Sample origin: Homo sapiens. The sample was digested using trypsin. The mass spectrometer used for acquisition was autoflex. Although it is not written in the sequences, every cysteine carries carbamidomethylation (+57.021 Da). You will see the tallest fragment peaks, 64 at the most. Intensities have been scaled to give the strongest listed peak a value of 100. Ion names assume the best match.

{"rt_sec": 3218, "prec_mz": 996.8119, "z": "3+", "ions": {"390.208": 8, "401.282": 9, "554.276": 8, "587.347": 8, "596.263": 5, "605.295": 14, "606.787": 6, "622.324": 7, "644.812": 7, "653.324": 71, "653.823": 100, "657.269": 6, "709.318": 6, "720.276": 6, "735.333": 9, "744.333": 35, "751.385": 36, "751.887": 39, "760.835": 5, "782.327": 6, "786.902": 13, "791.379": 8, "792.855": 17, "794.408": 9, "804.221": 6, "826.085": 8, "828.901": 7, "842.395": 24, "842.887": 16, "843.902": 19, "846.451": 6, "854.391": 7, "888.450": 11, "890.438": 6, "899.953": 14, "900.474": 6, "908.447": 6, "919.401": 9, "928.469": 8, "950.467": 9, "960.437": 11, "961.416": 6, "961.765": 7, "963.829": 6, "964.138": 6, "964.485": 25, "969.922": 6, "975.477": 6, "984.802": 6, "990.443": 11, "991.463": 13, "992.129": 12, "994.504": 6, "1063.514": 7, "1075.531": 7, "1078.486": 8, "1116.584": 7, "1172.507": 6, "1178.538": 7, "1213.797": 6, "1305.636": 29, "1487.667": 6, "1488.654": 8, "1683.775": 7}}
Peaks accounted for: y3 +LLR 401.282, y5 +AD 587.347, y8 +STA 846.451, y10^2+ +NM(ox) 554.276, y12 +PT 1305.636, y12^2+ 653.324, y14^2+ +PV 751.385, y15^2+ +A 786.902, y17^2+ +PE 899.953, y18^2+ +T 950.467, b8 960.437, b13 1487.667, b13^2+ 744.333, b14^2+ +P 792.855, b15 +V 1683.775, b15^2+ 842.395, y9-H2O 975.477, y12-NH3^2+ 644.812, b10-H2O 1172.507, b13-H2O^2+ 735.333, prec-H3PO4^3+ 964.138, y12^2+ M+1 653.823, y14^2+ M+1 751.887
Candidates: {"IPS(ph)KDPLEETPEAPVPTNM(ox)STAADLLR": "85%", "other": "15%"}
Precursor mass error: -2.0 ppm; Protein match: Tensin-2 (TNS2, Q63HR2); Taxon: Homo sapiens; Measured neutral mass: 2987.414 Da